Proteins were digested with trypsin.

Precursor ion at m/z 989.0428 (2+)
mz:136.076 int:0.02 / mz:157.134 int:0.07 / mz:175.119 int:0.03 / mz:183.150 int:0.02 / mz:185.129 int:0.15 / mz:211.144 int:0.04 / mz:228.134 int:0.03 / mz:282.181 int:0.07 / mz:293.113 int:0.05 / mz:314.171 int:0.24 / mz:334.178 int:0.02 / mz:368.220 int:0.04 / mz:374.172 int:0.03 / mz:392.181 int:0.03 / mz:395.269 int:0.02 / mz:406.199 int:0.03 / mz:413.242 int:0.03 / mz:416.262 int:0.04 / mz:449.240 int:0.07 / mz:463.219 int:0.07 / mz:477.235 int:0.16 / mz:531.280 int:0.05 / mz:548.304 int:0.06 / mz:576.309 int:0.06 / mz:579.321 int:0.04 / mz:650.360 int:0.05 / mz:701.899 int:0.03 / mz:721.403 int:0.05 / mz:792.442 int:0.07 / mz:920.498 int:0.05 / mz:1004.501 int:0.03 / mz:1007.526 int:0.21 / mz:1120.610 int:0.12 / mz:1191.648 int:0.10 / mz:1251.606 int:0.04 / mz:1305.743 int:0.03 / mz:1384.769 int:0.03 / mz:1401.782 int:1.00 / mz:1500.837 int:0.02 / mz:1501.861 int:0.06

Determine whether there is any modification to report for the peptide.
None to report.

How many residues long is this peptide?
The peptide is 18 residues long.

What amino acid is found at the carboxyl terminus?
The residue is arginine (R).

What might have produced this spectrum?
1) ALEYVPLAISQAAAYIQR - near certain

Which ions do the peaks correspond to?
y13	1401.782
b3	314.171
y9	1007.526
b4	477.235
b2	185.129
y10	1120.610
y11	1191.648
y7	792.442
a2	157.134
a4	449.240
internal-PLA	282.181
b5	576.309
a5	548.304
y5	650.360
y8	920.498
y6	721.403
internal-EY	293.113
y4	579.321
y3	416.262
internal-PL	211.144
internal-EYV	392.181
internal-EYV-H2O	374.172
y1	175.119
internal-LEY	406.199
y13-NH3	1384.769
internal-PL-CO	183.150
y14	1500.837
imm Y	136.076

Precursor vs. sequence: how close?
The mass error is -1.0 ppm, as the calculated m/z is 989.0438.

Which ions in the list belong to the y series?
y1, y3, y4, y5, y6, y7, y8, y9, y10, y11, y13 and y14.

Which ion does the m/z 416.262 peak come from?
m/z 416.262, ion y3, the last 3 residues (IQR), charge 1+.

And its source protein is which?
Kinesin light chain (SMACR_06355, A0A8S8ZHW1), residues 592 to 609.